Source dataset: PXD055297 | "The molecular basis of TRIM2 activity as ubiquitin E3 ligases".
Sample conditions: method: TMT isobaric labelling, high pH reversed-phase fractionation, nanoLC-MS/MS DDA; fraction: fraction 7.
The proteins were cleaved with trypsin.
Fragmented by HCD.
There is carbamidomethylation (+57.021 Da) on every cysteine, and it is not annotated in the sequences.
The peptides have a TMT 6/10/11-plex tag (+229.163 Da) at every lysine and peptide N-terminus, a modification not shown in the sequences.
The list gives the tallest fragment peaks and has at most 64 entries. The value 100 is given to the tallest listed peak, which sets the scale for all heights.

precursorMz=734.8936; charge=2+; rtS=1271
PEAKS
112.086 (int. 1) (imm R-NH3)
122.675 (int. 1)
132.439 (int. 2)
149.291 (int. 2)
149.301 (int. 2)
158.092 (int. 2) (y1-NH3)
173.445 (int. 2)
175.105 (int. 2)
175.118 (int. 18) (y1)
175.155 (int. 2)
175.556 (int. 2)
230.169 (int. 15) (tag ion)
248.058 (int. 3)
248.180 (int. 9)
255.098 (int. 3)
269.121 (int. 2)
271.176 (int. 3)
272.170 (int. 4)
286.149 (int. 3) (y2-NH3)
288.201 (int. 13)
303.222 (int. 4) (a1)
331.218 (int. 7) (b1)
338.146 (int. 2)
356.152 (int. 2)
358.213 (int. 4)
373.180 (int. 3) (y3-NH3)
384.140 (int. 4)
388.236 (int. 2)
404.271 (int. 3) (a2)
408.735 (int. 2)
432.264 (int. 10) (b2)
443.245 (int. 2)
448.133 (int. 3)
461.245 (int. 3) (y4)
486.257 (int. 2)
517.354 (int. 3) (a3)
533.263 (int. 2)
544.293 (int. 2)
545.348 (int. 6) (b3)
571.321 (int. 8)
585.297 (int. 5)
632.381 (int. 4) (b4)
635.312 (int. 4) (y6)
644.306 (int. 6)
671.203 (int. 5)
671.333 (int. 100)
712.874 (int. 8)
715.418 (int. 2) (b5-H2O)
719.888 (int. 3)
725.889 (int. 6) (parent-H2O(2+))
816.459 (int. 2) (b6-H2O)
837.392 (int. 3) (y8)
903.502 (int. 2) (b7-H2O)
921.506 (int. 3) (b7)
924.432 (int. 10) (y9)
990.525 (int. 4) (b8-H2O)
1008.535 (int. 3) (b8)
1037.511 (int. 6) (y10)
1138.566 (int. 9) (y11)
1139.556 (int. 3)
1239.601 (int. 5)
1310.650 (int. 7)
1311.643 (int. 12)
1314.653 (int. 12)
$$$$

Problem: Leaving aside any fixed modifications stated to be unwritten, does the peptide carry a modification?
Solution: No modifications to list.

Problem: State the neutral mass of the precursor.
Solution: 1467.773 Da; that is (m/z − 1.00728) times 2.

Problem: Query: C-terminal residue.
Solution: R, arginine.

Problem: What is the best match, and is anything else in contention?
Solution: TTISTTSSASQR
Estimated probability: 0.99

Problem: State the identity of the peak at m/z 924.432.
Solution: Identity of m/z 924.432: y9 - the last 9 residues (STTSSASQR), charge 1+.

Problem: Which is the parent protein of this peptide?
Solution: Adhesion G protein-coupled receptor L2 (Adgrl2, Q8JZZ7, Mus musculus), residues 420 to 431.

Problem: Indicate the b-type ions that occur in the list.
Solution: b1, b2, b3, b4, b7 and b8.

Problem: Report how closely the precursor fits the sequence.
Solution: Since the calculated m/z is 734.8939, the error works out to -0.4 ppm.